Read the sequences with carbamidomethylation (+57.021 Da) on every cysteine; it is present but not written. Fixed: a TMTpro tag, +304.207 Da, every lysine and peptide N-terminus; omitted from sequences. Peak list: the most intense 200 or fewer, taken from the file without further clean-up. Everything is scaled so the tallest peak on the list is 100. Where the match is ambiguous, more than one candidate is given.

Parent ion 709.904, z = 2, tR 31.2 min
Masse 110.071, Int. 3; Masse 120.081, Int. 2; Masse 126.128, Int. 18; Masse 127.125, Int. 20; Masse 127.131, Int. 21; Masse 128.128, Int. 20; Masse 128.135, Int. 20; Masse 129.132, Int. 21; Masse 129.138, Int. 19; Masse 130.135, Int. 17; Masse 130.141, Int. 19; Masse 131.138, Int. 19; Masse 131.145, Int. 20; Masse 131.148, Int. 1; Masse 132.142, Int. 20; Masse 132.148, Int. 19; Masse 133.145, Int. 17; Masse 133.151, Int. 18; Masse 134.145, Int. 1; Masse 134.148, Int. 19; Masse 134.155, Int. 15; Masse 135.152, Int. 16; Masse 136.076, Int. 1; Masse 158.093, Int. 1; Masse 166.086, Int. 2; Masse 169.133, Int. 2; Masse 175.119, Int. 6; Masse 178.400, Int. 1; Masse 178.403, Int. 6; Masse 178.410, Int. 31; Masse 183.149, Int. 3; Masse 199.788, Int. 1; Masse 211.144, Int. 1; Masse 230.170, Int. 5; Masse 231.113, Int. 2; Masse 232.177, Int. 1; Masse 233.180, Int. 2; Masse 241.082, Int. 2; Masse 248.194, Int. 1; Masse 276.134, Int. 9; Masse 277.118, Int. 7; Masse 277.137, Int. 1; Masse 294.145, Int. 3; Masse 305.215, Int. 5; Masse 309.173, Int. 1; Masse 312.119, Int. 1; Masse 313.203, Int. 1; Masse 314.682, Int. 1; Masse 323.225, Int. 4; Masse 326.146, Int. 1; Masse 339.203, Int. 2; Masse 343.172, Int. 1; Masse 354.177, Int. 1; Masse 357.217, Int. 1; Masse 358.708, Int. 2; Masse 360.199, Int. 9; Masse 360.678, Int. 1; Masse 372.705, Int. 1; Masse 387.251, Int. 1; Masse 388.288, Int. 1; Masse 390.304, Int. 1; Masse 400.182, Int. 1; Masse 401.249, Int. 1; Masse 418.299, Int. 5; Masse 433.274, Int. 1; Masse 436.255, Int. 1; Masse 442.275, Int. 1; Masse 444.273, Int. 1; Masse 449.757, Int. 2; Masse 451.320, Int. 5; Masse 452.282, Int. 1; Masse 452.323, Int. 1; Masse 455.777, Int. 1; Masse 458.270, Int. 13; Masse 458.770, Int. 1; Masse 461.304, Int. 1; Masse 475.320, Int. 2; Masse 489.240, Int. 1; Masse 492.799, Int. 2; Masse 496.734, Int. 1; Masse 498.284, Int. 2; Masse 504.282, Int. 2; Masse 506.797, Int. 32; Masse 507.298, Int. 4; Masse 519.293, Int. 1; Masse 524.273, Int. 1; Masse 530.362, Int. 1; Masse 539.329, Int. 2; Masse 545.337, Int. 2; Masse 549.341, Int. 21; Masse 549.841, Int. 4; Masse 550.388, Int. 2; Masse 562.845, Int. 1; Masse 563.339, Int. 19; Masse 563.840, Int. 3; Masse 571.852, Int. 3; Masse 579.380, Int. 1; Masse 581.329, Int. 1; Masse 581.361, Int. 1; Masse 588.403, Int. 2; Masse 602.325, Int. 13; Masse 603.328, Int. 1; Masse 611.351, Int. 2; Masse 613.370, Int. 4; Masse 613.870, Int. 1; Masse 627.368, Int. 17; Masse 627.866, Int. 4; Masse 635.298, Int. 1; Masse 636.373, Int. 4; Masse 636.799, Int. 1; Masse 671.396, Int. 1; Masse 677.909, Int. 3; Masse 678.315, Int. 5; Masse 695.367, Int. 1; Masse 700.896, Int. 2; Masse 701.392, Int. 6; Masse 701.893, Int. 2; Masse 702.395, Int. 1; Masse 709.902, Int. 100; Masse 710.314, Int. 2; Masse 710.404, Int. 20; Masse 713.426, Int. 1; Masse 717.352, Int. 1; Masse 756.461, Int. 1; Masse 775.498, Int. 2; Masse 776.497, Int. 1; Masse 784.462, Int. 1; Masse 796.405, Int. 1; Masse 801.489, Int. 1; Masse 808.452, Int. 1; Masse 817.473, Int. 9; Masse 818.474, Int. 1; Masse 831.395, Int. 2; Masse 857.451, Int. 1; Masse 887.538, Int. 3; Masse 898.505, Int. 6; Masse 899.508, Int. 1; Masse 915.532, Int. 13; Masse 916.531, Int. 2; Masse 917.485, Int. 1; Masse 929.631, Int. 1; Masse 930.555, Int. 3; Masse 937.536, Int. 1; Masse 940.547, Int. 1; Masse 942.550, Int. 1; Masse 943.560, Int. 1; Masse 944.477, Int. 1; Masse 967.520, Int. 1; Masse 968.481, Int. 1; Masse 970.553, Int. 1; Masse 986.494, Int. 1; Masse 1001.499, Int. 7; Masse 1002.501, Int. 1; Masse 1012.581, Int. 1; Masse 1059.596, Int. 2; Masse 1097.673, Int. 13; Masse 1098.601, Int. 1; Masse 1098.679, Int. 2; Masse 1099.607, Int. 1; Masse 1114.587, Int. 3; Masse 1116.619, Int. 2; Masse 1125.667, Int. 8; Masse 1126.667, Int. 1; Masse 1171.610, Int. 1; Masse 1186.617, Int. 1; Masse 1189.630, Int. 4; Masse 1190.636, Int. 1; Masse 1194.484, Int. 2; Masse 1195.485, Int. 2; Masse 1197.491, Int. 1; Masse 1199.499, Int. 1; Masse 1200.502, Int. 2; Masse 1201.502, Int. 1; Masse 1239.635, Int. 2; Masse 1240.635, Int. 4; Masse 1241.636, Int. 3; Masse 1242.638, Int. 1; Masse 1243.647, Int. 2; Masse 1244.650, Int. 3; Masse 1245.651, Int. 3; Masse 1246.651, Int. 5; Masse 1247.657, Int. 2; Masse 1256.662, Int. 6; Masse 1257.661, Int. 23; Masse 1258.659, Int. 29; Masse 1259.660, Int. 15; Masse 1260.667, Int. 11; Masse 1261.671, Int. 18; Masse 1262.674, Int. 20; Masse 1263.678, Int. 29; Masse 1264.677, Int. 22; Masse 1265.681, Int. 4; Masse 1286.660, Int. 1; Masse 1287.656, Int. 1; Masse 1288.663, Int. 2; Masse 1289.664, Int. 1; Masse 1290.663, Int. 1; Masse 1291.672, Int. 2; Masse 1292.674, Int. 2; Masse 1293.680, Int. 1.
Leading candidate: LGINDIEGQR
Assignment confidence: 0.90
Next best: -
Molecular formula: C54[13C]7H104N16[15N]2O20
Monoisotopic mass: 1417.7850 Da
Explained intensity: 48%
Bonds covered: 9 of 9
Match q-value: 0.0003
Protein match: AT-rich interactive domain-containing protein 2 (ARID2, Q68CP9)
Residues: 276-285
Species: Homo sapiens
Neutral mass: 1417.793 Da
Residues the ladder does not order: none
What each peak is: 175.119 (y1 +R), 360.199 (y3 +GQ), 489.240 (y4 +E), 602.325 (y5 +I), 717.352 (y6 +D), 831.395 (y7 +N), 944.477 (y8 +I), 1001.499 (y9 +G), 418.299 (b1 +L), 475.320 (b2 +G), 588.403 (b3 +I), 817.473 (b5 +ND), 930.555 (b6 +I), 1059.596 (b7 +E), 1116.619 (b8 +G), 158.093 (y1-NH3), 343.172 (y3-NH3), 1098.601 (b8-H2O), 390.304 (a1), 700.896 (p-H2O^2+), 701.392 (p-NH3^2+), 709.902 (p^2+), 305.215 (cleaved tag), 126.128 (tag reporter), 127.125 (tag reporter), 127.131 (tag reporter), 128.128 (tag reporter), 128.135 (tag reporter), 129.132 (tag reporter), 129.138 (tag reporter), 130.135 (tag reporter), 130.141 (tag reporter), 131.138 (tag reporter), 131.145 (tag reporter), 131.148 (tag reporter), 132.142 (tag reporter), 132.148 (tag reporter), 133.145 (tag reporter), 133.151 (tag reporter), 134.145 (tag reporter), 134.148 (tag reporter), 134.155 (tag reporter), 135.152 (tag reporter), 603.328 (y5 M+1), 701.893 (p-NH3^2+ M+1), 702.395 (p-NH3^2+ M+2), 710.404 (p^2+ M+1), 818.474 (b5 M+1), 1002.501 (y9 M+1), 1099.607 (b8-H2O M+1)

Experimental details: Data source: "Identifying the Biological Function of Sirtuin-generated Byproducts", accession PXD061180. The sample derives from Homo sapiens. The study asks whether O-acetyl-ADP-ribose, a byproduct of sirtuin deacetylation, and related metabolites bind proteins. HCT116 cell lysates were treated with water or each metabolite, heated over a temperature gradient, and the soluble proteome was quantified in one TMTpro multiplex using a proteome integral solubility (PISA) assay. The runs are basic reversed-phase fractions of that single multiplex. Sample details: strain: HCT116; material: cell lysate; extract: soluble fraction after 48-58 °C heat gradient; multiplexed treatments: water control, O-acetyl-ADP-ribose, ADP-ribose, nicotinamide, NAD, AMP (1 mM each). The digesting enzyme was trypsin. Measured on Orbitrap Fusion Lumos (HCD).